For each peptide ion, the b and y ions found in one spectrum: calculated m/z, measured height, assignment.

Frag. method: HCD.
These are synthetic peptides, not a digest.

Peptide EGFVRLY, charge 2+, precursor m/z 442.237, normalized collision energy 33
182.081 23 y1
187.071 5 b2
295.165 6 y2
349.205 3 y5^2
451.266 100 y3
550.335 78 y4
589.309 3 b5
697.403 23 y5
702.393 3 b6
754.425 19 y6

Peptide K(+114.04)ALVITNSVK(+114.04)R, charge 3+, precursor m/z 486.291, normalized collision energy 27
175.119 17 y1
258.666 4 y3^2
302.182 9 y4^2
314.182 12 b2
359.204 12 y5^2
370.737 9 b6^2
409.728 16 y6^2
417.257 45 y2
427.266 27 b3
471.274 10 b8^2
516.325 43 y3
526.335 100 b4
603.357 73 y4
639.419 78 b5
717.400 83 y5
740.466 22 b6
818.448 46 y6
931.532 8 y7

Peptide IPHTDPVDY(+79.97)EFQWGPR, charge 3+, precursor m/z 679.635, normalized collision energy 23
175.119 4 y1
272.172 24 y2
322.169 4 y5^2
329.193 82 y3
395.703 14 y6^2
438.217 12 b8^2
515.273 100 y4
559.731 26 b9^2
564.278 11 b5
624.253 50 b10^2
639.253 18 y9^2
643.331 62 y5
661.330 15 b6
697.787 14 b11^2
737.314 9 y11^2
760.399 39 b7
761.816 30 b12^2
790.399 55 y6
854.856 14 b13^2
875.426 23 b8
883.367 9 b14^2
919.442 12 y7
962.407 3 y15^2
1118.455 13 b9
1162.472 5 y8
1247.498 42 b10
1277.499 12 y9
1394.566 13 b11
1522.625 5 b12

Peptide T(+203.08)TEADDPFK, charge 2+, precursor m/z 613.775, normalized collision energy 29
147.113 4 y1
294.181 2 y2
391.234 100 y3
461.711 2 y8^2
506.261 22 y4
621.288 9 y5
692.325 19 y6
821.368 47 y7
922.415 3 y8

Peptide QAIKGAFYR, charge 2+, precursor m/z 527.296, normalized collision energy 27
175.119 9 y1
200.103 26 b2
313.187 24 b3
338.182 3 y2
371.206 23 y6^2
427.748 15 y7^2
463.266 17 y8^2
485.251 9 y3
556.288 10 y4
613.309 100 y5
741.404 53 y6
854.488 32 y7
925.525 3 y8

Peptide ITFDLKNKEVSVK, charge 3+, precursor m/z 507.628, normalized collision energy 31
147.113 24 y1
215.139 28 b2
246.181 21 y2
333.213 7 y3
402.235 2 y7^2
432.282 6 y4
466.282 5 y8^2
477.234 3 b4
522.824 29 y9^2
561.324 4 y5
580.338 21 y10^2
653.872 90 y11^2
689.419 5 y6
704.396 100 y12^2
803.462 8 y7
931.557 4 y8
1044.641 1 y9
1159.668 2 y10

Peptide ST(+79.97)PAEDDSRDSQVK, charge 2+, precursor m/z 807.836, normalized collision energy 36
147.113 27 y1
246.181 26 y2
269.053 4 b2
410.220 3 y7^2
437.143 2 b4
461.272 19 y4
576.299 4 y5
589.768 6 y10^2
625.286 6 y11^2
673.813 100 y12^2
819.432 39 y7
934.459 19 y8
1049.486 31 y9
1178.528 34 y10
1249.566 37 y11
1346.618 14 y12

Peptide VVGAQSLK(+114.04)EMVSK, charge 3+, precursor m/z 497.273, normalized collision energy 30
147.113 35 y1
199.144 64 b2
234.145 90 y2
256.166 4 b3
327.203 3 b4
333.213 30 y3
418.221 12 y6^2
455.261 3 b5
464.254 33 y4
474.763 8 y7^2
518.279 11 y8^2
542.293 5 b6
582.308 25 y9^2
593.296 58 y5
617.827 33 y10^2
646.337 100 y11^2
695.872 53 y12^2
835.434 82 y6
948.518 37 y7
1035.550 100 y8
1157.598 3 b10
1163.609 7 y9